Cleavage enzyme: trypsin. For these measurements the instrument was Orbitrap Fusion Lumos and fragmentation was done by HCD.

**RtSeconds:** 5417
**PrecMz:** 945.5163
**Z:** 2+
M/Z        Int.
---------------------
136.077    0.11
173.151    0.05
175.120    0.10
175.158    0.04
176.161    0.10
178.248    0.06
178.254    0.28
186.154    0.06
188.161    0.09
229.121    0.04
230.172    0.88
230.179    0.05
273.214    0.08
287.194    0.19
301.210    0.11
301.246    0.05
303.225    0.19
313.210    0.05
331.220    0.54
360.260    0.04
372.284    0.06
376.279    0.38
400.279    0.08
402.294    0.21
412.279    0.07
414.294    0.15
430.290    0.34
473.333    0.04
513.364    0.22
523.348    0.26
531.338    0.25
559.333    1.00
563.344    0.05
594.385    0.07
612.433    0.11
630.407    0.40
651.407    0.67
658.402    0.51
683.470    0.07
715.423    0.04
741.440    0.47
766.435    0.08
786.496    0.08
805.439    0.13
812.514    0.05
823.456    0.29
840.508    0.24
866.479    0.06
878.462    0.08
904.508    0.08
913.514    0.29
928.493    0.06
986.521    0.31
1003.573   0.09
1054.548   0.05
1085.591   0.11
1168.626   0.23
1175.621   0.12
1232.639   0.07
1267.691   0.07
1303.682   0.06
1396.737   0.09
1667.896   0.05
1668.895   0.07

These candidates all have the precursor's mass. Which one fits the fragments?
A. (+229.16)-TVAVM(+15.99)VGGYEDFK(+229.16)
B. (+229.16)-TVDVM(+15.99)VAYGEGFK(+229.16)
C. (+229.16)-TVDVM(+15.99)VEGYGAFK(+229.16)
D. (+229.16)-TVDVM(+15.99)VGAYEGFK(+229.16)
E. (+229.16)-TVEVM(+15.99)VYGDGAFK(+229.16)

Option E. Matching b and y ions: 4 for A, 5 for B, 6 for C, 4 for D and 15 for E.

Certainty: 99%
Ions assigned:
376.28 y1 +K(+229.16)
523.35 y2 +F
594.39 y3 +A
651.41 y4 +G
766.44 y5 +D
823.46 y6 +G
986.52 y7 +Y
1085.59 y8 +V
1232.64 y9 +M(+15.99)
331.22 b1 +(+229.16)-T
430.29 b2 +V
559.33 b3 +E
658.40 b4 +V
805.44 b5 +M(+15.99)
904.51 b6 +V
1168.63 y9-CH4SO
1267.69 y10-CH4SO
1396.74 y11-CH4SO
412.28 b2-H2O
741.44 b5-CH4SO
840.51 b6-CH4SO
1003.57 b7-CH4SO
1175.62 b9-CH4SO
1303.68 b11-CH4SO
303.23 a1
402.29 a2
531.34 a3
630.41 a4
913.51 precursor-CH4SO 2+
229.12 internal-VE
136.08 imm. Y
230.17 whole tag